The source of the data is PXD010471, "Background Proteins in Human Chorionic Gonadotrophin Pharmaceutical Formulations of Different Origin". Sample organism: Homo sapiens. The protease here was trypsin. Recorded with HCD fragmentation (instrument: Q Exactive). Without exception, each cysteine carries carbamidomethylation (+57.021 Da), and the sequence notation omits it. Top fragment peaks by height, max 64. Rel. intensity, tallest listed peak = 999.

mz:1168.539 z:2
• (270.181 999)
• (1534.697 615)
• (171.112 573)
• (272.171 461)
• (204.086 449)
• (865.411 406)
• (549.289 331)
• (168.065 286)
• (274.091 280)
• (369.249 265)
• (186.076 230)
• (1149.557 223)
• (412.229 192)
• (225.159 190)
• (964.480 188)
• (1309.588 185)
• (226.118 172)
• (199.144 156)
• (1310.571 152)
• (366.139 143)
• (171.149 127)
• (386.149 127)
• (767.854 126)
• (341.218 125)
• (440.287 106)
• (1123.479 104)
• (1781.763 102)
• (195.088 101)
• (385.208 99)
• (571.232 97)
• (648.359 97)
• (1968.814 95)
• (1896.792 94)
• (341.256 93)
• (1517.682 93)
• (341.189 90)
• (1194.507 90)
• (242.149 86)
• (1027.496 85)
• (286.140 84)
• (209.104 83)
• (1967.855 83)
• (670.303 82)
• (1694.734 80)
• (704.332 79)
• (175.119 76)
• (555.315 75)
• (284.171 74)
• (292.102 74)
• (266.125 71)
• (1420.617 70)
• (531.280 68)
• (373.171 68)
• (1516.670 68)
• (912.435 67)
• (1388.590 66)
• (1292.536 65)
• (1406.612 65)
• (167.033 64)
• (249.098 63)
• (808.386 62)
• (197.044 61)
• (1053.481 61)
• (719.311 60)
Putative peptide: AVVVADSCPQCGQVGCVHAGHK (near certain, 99%)
Modified residues: only the fixed ones; Chemical formula: C95H154N32O31S3; Share of listed intensity explained: 63%; Bond coverage: 17 of 21; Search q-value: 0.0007; From protein: Fibulin-2 (FBLN2, P98095); Location: 124-145; Taxon: Homo sapiens; Measured neutral mass: 2335.063 Da; Stretches of unproven order: A1-V2, P9-Q10, G12-Q13, H21-K22
Peak annotations:
  171.112 b2
  171.149 internal VV-CO
  195.088 internal GH
  199.144 internal VV
  209.104 internal HA
  226.118 internal PQ
  266.125 internal HAG
  270.181 b3
  284.171 y2
  286.140 internal VAD
  341.189 y3
  341.256 a4
  369.249 b4
  373.171 internal VADS
  385.208 internal VVAD
  386.149 internal CPQ
  412.229 y4
  440.287 b5
  549.289 y5
  555.315 b6
  571.232 internal PQCGQ
  648.359 y6
  767.854 y14 2+
  808.386 y7
  865.411 y8
  964.480 y9
  1027.496 b10
  1149.557 y11
  1309.588 y12
  1420.617 y13-NH3
  1517.682 y14-NH3
  1534.697 y14
  1694.734 y15
  1781.763 y16
  1896.792 y17